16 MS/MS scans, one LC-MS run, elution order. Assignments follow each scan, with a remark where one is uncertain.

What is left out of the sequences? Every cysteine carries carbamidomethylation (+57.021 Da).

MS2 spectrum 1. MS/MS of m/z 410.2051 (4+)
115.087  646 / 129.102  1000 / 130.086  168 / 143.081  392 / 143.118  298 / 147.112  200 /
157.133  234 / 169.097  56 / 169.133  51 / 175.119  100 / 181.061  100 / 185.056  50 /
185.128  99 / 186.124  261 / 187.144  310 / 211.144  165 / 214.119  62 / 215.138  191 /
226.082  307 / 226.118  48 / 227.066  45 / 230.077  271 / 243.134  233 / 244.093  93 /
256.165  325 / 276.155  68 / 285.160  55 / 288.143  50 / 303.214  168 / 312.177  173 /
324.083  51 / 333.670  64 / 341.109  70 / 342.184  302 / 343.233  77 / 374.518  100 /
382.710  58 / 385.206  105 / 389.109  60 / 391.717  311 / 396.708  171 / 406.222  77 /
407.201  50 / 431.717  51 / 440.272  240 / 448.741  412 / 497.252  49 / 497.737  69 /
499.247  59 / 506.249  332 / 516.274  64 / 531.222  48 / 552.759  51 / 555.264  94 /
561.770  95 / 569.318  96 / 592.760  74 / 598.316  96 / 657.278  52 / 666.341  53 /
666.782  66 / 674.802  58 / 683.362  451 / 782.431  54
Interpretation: AALENQDNVNEHRK 99%
Mods: none
Molecular formula: C66H108N24O25
Calculated monoisotopic mass: 1636.7917 Da
Intensity explained: 73%
Observed mass: 1636.791 Da
Order taken from the database: none
Fragment ions: 147.112 [y1+], 303.214 [y2+], 440.272 [y3+], 569.318 [y4+], 285.160 [y4++], 683.362 [y5+], 342.184 [y5++], 782.431 [y6+], 391.717 [y6++], 448.741 [y7++], 506.249 [y8++], 143.081 [b2+], 256.165 [b3+], 385.206 [b4+], 499.247 [b5+], 129.102 [y1-H2O+], 130.086 [y1-NH3+], 276.155 [y4-H2O++], 666.341 [y5-NH3+], 333.670 [y5-NH3++], 382.710 [y6-H2O++], 497.252 [y8-H2O++], 497.737 [y8-NH3++], 561.770 [y9-NH3++], 115.087 [a2+], 157.133 [internal AL-CO], 185.128 [internal AL], 186.124 [internal NV-CO], 214.119 [internal NV], 215.138 [internal LE-CO], 226.082 [internal EN-H2O], 230.077 [internal DN], 243.134 [internal LE], 244.093 [internal EN]

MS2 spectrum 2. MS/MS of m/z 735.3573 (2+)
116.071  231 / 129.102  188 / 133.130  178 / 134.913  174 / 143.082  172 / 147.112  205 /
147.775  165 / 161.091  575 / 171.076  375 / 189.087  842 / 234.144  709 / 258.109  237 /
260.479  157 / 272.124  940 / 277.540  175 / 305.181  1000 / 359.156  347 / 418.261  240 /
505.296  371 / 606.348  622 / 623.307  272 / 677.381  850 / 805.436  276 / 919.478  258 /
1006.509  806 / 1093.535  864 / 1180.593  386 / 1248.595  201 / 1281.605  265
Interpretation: STTSSSNQATSIASK 99%
Mods: none
Molecular formula: C57H100N18O27
Calculated monoisotopic mass: 1468.7005 Da
Intensity explained: 84%
Protein match: Uncharacterized protein (TRIADDRAFT_58710, B3S3G2)
Location: 319-333
Observed mass: 1468.700 Da
Order taken from the database: S1-T2
Fragment ions: 147.112 [y1+], 234.144 [y2+], 305.181 [y3+], 418.261 [y4+], 505.296 [y5+], 606.348 [y6+], 677.381 [y7+], 805.436 [y8+], 919.478 [y9+], 1006.509 [y10+], 1093.535 [y11+], 1180.593 [y12+], 1281.605 [y13+], 189.087 [b2+], 129.102 [y1-H2O+], 171.076 [b2-H2O+], 272.124 [b3-H2O+], 359.156 [b4-H2O+], 161.091 [a2+]

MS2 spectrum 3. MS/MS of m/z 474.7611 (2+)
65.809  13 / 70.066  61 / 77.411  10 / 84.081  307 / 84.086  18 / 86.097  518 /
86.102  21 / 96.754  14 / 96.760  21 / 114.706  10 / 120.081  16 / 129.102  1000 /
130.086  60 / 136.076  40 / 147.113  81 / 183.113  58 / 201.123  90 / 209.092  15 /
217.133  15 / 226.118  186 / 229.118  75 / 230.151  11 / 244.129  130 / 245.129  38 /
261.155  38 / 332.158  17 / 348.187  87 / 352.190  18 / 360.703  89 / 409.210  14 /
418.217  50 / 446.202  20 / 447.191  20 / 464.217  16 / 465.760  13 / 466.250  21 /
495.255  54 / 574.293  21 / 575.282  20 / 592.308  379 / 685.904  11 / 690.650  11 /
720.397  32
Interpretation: LDKPFSNK 99%
Mods: none
Molecular formula: C43H69N11O13
Calculated monoisotopic mass: 947.5076 Da
Intensity explained: 87%
Protein match: Calreticulin (TRIADDRAFT_63359, B3S3X6)
Location: 80-87
Observed mass: 947.508 Da
Order taken from the database: none
Fragment ions: 147.113 [y1+], 261.155 [y2+], 348.187 [y3+], 495.255 [y4+], 592.308 [y5+], 720.397 [y6+], 360.703 [y6++], 418.217 [y7++], 229.118 [b2+], 129.102 [y1-H2O+], 130.086 [y1-NH3+], 244.129 [y2-NH3+], 574.293 [y5-H2O+], 575.282 [y5-NH3+], 352.190 [y6-NH3++], 409.210 [y7-H2O++], 201.123 [a2+], 465.760 [parent-H2O++], 466.250 [parent-NH3++], 217.133 [internal PF-CO], 245.129 [internal PF], 332.158 [internal PFS], 446.202 [internal PFSN], 70.066 [imm. P], 84.081 [imm. K-NH3], 86.097 [imm. L/I], 120.081 [imm. F]

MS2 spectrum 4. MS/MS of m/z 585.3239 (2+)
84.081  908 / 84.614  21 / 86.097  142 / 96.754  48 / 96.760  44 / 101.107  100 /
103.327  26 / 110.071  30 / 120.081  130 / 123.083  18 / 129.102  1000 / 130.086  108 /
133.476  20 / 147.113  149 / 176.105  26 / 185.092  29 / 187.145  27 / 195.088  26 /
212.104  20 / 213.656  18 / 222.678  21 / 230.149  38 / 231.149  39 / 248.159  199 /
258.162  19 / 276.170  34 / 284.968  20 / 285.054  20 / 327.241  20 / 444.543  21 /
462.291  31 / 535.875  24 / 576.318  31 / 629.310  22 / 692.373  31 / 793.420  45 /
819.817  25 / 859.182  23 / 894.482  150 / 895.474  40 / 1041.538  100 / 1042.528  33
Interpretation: KFTTTETITK 99%
Mods: none
Molecular formula: C52H88N12O18
Calculated monoisotopic mass: 1168.6340 Da
Intensity explained: 83%
Protein match: Uncharacterized protein (TRIADDRAFT_62000, B3SCK0)
Location: 26-35
Observed mass: 1168.633 Da
Order taken from the database: T5-E6, T7-I8
Fragment ions: 147.113 [y1+], 248.159 [y2+], 462.291 [y4+], 692.373 [y6+], 793.420 [y7+], 894.482 [y8+], 1041.538 [y9+], 276.170 [b2+], 129.102 [y1-H2O+], 130.086 [y1-NH3+], 230.149 [y2-H2O+], 258.162 [b2-H2O+], 101.107 [a1+], 576.318 [parent-H2O++], 84.081 [imm. K-NH3], 86.097 [imm. L/I], 120.081 [imm. F]

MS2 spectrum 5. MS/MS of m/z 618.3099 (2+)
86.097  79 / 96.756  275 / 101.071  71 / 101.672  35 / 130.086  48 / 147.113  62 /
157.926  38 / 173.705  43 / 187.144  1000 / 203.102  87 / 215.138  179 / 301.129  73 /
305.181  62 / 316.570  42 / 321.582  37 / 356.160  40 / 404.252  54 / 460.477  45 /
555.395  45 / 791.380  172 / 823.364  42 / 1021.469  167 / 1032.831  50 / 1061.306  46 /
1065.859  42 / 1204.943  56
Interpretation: TLTENSADVSAK 90%
Mods: none
Molecular formula: C50H86N14O22
Calculated monoisotopic mass: 1234.6041 Da
Intensity explained: 63%
Protein match: C2H2-type domain-containing protein (TRIADDRAFT_57313, B3RZ36)
Location: 183-194
Observed mass: 1234.605 Da
Order taken from the database: T1-L2, T3-E4, N5-D8, S10-A11
Fragment ions: 147.113 [y1+], 305.181 [y3+], 404.252 [y4+], 791.380 [y8+], 1021.469 [y10+], 215.138 [b2+], 130.086 [y1-NH3+], 187.144 [a2+], 86.097 [imm. L/I]

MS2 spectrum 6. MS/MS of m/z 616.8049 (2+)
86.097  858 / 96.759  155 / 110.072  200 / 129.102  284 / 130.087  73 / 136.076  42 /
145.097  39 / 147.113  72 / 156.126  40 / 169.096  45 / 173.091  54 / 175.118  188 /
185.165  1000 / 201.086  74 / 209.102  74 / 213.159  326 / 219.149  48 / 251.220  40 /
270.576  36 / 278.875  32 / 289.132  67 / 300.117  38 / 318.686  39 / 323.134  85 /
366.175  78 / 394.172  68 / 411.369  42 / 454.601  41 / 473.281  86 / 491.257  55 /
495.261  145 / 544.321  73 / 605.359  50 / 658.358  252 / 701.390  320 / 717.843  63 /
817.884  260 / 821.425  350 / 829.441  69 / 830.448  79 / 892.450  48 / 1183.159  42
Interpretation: EGGPAYNAGIQR 99%
Mods: none
Molecular formula: C52H81N17O18
Calculated monoisotopic mass: 1231.5945 Da
Intensity explained: 36%
Protein match: Rho guanine nucleotide exchange factor 11 (TRIADDRAFT_62108, B3SCV3)
Location: 48-59
Observed mass: 1231.595 Da
Order taken from the database: E1-G3, G9-Q11
Fragment ions: 175.118 [y1+], 473.281 [y4+], 544.321 [y5+], 658.358 [y6+], 821.425 [y7+], 892.450 [y8+], 495.261 [y9++], 323.134 [b4-H2O+], 394.172 [b5-H2O+], 86.097 [imm. L/I], 136.076 [imm. Y]

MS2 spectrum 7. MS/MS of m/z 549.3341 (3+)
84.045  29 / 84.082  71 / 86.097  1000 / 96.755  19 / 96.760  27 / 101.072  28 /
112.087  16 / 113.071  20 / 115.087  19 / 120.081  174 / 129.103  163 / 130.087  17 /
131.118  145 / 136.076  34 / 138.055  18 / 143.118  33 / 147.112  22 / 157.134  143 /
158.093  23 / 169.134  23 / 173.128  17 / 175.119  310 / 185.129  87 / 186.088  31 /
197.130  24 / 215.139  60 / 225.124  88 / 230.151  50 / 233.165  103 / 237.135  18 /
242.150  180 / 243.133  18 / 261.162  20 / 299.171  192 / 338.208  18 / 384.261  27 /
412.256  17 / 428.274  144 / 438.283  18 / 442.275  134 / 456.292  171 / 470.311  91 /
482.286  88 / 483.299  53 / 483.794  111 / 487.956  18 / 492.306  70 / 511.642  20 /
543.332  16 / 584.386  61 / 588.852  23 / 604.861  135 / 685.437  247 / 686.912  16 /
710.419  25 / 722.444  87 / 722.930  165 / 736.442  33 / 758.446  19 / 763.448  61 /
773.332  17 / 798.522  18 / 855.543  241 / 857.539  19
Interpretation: IAPRPVEGSLRPVVR 90%
Mods: none
Molecular formula: C73H128N24O19
Calculated monoisotopic mass: 1644.9788 Da
Intensity explained: 44%
Protein match: 60S ribosomal protein L13 (TRIADDRAFT_37040, B3RIP5)
Location: 46-60
Observed mass: 1644.980 Da
Order taken from the database: P3-R4, P5-E7, G8-R11, P12-V13
Fragment ions: 175.119 [y1+], 470.311 [y4+], 442.275 [y8++], 604.861 [y11++], 511.642 [y14+++], 185.129 [b2+], 438.283 [b4+], 763.448 [b7+], 588.852 [b11++], 686.912 [b13++], 736.442 [b14++], 158.093 [y1-NH3+], 722.930 [y13-NH3++], 758.446 [y14-NH3++], 157.134 [a2+], 543.332 [parent-H2O+++], 169.134 [internal PV-CO], 197.130 [internal PV], 84.045 [imm. E-H2O], 86.097 [imm. L/I], 112.087 [imm. R-NH3]

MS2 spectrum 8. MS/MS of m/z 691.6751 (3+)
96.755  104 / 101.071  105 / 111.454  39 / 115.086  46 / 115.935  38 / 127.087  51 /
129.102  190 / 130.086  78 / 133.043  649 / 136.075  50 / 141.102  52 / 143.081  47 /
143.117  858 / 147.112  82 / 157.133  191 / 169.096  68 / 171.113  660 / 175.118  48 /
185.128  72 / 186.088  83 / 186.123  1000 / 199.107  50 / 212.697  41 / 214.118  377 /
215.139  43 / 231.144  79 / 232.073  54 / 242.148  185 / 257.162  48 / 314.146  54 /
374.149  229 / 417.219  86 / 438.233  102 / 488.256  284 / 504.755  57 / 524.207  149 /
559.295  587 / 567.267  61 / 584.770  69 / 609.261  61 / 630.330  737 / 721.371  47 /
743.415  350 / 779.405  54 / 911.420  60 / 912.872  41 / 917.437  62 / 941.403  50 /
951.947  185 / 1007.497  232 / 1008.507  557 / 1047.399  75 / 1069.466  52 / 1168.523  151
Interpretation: AVACGNSGKQEDILAAANAGR 90%
Mods: only the fixed ones
Molecular formula: C83H141N29O31S
Calculated monoisotopic mass: 2072.0069 Da
Intensity explained: 69%
Protein match: FERM domain-containing protein (TRIADDRAFT_19795, B3RHY4)
Location: 2083-2103
Observed mass: 2072.003 Da
Order taken from the database: A1-V2, C4-D12, N18-G20
Fragment ions: 175.118 [y1+], 417.219 [y4+], 488.256 [y5+], 559.295 [y6+], 630.330 [y7+], 743.415 [y8+], 951.947 [y19++], 171.113 [b2+], 242.148 [b3+], 609.261 [b12++], 143.117 [a2+], 115.086 [internal AA-CO], 143.081 [internal AA], 157.133 [internal LA-CO], 185.128 [internal LA], 186.088 [internal AN], 186.123 [internal GK], 214.118 [internal AAA], 232.073 [internal AC], 257.162 [internal KQ], 314.146 [internal ANAG], 101.071 [imm. Q], 133.043 [imm. C(cam)]

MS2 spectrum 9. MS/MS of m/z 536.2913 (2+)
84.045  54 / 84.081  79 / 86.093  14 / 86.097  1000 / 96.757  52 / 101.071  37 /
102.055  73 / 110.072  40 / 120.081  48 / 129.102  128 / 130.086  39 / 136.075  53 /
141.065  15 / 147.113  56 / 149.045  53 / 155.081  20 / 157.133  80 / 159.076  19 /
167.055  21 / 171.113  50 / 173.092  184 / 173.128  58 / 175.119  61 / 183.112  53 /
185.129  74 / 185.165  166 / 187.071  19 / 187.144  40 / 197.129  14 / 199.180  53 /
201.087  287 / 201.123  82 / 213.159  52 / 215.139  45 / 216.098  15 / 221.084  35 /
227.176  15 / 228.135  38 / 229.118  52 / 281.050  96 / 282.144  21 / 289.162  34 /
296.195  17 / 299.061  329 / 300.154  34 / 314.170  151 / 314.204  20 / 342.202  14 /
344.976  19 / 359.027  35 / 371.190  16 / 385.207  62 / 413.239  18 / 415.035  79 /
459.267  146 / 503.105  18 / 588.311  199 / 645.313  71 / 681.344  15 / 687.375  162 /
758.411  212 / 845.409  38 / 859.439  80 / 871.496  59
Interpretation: AEIAVEGLNR 99%
Mods: none
Molecular formula: C45H78N14O16
Calculated monoisotopic mass: 1070.5720 Da
Intensity explained: 61%
Protein match: Uncharacterized protein (TRIADDRAFT_60038, B3S747)
Location: 146-155
Observed mass: 1070.568 Da
Order taken from the database: A1-E2, G7-L8
Fragment ions: 175.119 [y1+], 289.162 [y2+], 459.267 [y4+], 588.311 [y5+], 687.375 [y6+], 758.411 [y7+], 871.496 [y8+], 201.087 [b2+], 314.170 [b3+], 385.207 [b4+], 173.092 [a2+], 157.133 [internal IA-CO], 159.076 [internal EG-CO], 171.113 [internal AV], 185.129 [internal IA], 187.071 [internal EG], 201.123 [internal VE-CO], 228.135 [internal LN], 229.118 [internal VE], 282.144 [internal AVE-H2O], 300.154 [internal AVE], 413.239 [internal EIAV], 84.045 [imm. E-H2O], 86.097 [imm. L/I], 102.055 [imm. E]

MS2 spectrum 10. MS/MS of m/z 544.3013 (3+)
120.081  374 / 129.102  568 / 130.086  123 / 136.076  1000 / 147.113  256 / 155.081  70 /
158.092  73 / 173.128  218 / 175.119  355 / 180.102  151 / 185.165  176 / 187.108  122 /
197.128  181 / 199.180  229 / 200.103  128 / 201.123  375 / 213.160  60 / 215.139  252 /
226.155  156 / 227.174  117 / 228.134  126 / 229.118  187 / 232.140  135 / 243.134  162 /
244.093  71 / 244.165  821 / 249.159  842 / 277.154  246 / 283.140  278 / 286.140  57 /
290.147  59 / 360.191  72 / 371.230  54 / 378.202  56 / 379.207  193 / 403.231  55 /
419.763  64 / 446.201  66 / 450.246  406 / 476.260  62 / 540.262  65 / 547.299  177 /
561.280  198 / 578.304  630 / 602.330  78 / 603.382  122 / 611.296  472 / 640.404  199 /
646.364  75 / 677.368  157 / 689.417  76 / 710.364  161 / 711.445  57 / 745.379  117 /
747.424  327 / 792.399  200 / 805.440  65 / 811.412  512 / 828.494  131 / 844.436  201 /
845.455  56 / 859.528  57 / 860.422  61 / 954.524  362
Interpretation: KLGVLEAQDVQAFGR 99%
Mods: none
Molecular formula: C72H119N21O22
Calculated monoisotopic mass: 1629.8839 Da
Intensity explained: 25%
Protein match: Uncharacterized protein (TRIADDRAFT_64278, B3S899)
Location: 573-587
Observed mass: 1629.882 Da
Order taken from the database: K1-E6
Fragment ions: 175.119 [y1+], 232.140 [y2+], 379.207 [y3+], 450.246 [y4+], 578.304 [y5+], 677.368 [y6+], 792.399 [y7+], 640.404 [b6+], 711.445 [b7+], 954.524 [b9+], 158.092 [y1-NH3+], 561.280 [y5-NH3+], 120.081 [imm. F]

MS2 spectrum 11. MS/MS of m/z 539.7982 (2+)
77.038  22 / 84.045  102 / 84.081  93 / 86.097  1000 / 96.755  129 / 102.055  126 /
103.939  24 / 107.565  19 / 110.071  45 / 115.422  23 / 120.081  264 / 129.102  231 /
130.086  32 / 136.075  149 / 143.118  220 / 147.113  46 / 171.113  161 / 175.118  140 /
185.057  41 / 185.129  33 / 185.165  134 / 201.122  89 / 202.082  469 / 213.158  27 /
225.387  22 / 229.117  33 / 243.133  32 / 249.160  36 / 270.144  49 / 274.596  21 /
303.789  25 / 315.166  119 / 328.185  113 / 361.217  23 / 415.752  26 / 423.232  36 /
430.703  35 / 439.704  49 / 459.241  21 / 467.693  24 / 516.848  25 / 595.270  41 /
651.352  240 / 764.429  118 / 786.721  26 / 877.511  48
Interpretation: SNLILDFTR 99%
Mods: none
Molecular formula: C48H79N13O15
Calculated monoisotopic mass: 1077.5819 Da
Intensity explained: 49%
Protein match: Enoyl reductase (ER) domain-containing protein (TRIADDRAFT_23019, B3RR52)
Location: 278-286
Observed mass: 1077.582 Da
Order taken from the database: S1-N2, I4-D6, F7-T8
Fragment ions: 175.118 [y1+], 423.232 [y3+], 764.429 [y6+], 877.511 [y7+], 202.082 [b2+], 315.166 [b3+], 185.057 [b2-NH3+], 201.122 [internal LD-CO], 229.117 [internal LD], 86.097 [imm. L/I], 120.081 [imm. F]

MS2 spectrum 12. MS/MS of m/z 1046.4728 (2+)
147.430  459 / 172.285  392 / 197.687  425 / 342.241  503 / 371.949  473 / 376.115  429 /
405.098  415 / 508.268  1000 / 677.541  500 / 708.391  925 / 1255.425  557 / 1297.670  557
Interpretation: YNTADDDNFTQVTVFWR 60%
Observed mass: 2090.931 Da
Fragment ions: 508.268 [y3+], 708.391 [y5+], 1297.670 [y10+]

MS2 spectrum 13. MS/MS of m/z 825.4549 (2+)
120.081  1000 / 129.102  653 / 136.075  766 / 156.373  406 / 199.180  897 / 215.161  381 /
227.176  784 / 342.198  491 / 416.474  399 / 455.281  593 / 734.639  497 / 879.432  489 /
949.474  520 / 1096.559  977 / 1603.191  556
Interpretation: LLLDVFAGTQGNFVR 90%
Mods: none
Molecular formula: C76H120N20O21
Calculated monoisotopic mass: 1648.8937 Da
Intensity explained: 51%
Protein match: Glucose-6-phosphate 1-dehydrogenase (TRIADDRAFT_24087, B3RUQ3)
Location: 402-416
Observed mass: 1648.895 Da
Order taken from the database: L3-D4, A7-R15
Fragment ions: 949.474 [y9+], 1096.559 [y10+], 227.176 [b2+], 455.281 [b4+], 199.180 [a2+], 120.081 [imm. F]

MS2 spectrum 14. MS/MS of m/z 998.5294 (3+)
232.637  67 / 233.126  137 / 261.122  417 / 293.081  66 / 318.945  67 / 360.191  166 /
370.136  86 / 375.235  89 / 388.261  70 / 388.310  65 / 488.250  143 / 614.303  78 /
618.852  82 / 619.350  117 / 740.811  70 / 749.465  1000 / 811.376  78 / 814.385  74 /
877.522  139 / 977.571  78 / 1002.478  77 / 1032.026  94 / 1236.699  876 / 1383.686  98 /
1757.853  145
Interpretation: GNSEIIDGTTVHSYLGIPYVQPPIGPLR 60%
Observed mass: 2992.566 Da
Fragment ions: 749.465 [y7+], 375.235 [y7++], 877.522 [y8+], 1236.699 [y11+], 618.852 [y11++], 614.303 [b6+], 1757.853 [b17+], 370.136 [b4-H2O+], 814.385 [b16-NH3++], 233.126 [internal PY-CO], 261.122 [internal PY], 360.191 [internal PYV], 619.350 [y11++ M+1]

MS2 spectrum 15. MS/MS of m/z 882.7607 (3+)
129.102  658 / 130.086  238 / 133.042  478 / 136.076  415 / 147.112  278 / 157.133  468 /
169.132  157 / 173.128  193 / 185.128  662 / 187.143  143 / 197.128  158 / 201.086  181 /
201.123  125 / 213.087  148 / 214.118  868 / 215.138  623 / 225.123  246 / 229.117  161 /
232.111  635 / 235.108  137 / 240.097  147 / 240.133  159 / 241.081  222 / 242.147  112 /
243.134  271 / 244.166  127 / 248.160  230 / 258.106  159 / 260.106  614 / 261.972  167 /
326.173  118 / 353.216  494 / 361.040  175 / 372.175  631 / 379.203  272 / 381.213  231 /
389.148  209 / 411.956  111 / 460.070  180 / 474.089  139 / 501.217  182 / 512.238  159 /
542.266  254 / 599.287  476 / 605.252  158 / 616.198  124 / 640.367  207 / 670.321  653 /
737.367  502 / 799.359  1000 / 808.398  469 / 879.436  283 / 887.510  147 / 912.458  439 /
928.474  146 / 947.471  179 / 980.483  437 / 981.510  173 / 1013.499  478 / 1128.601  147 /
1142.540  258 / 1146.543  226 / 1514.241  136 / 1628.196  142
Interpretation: ELGVFAESLEAVCVETIEAGYMTK 90%
Mods: only the fixed ones
Molecular formula: C116H184N26O40S2
Calculated monoisotopic mass: 2645.2605 Da
Intensity explained: 43%
Protein match: Isocitrate dehydrogenase [NADP] (TRIADDRAFT_35221, B3RKG9)
Location: 334-357
Observed mass: 2645.260 Da
Order taken from the database: E1-L2, G3-V14
Fragment ions: 147.112 [y1+], 248.160 [y2+], 379.203 [y3+], 542.266 [y4+], 599.287 [y5+], 670.321 [y6+], 799.359 [y7+], 912.458 [y8+], 1013.499 [y9+], 1142.540 [y10+], 243.134 [b2+], 129.102 [y1-H2O+], 130.086 [y1-NH3+], 225.123 [b2-H2O+], 381.213 [b4-H2O+], 928.474 [b9-H2O+], 215.138 [a2+], 240.097 [internal EAG-H2O], 258.106 [internal EAG], 389.148 [internal CVE], 133.042 [imm. C(cam)], 136.076 [imm. Y]

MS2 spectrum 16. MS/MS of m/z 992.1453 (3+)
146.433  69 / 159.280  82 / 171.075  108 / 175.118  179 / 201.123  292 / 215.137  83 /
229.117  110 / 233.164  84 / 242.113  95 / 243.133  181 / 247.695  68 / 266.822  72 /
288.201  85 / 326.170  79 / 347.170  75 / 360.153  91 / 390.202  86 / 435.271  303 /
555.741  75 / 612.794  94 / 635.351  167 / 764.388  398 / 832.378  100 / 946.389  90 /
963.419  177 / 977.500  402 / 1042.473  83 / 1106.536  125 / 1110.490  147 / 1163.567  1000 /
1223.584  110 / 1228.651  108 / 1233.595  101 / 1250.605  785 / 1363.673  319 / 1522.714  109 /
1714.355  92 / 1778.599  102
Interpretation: FAQENELMFLETSALSGENVEEAFLR 99%
Mods: none
Molecular formula: C131H200N32O45S
Calculated monoisotopic mass: 2973.4066 Da
Intensity explained: 78%
Protein match: small monomeric GTPase (TRIADDRAFT_59761, B3S6C9)
Location: 140-165
Observed mass: 2973.414 Da
Order taken from the database: F1-Q3, E4-L7, E11-A14, N19-V20, E22-A23
Fragment ions: 175.118 [y1+], 288.201 [y2+], 435.271 [y3+], 635.351 [y5+], 764.388 [y6+], 977.500 [y8+], 1106.536 [y9+], 1163.567 [y10+], 1250.605 [y11+], 1363.673 [y12+], 347.170 [b3+], 832.378 [b7+], 963.419 [b8+], 1110.490 [b9+], 1223.584 [b10+], 946.389 [b8-NH3+], 201.123 [internal LS], 215.137 [internal EL-CO], 229.117 [internal VE], 243.133 [internal EL], 390.202 [internal FLE]

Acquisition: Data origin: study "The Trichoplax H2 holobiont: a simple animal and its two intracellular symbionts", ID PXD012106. The material is from Trichoplax sp. H2. Proteins were subjected to digestion with trypsin. Data were collected with HCD fragmentation on Q Exactive.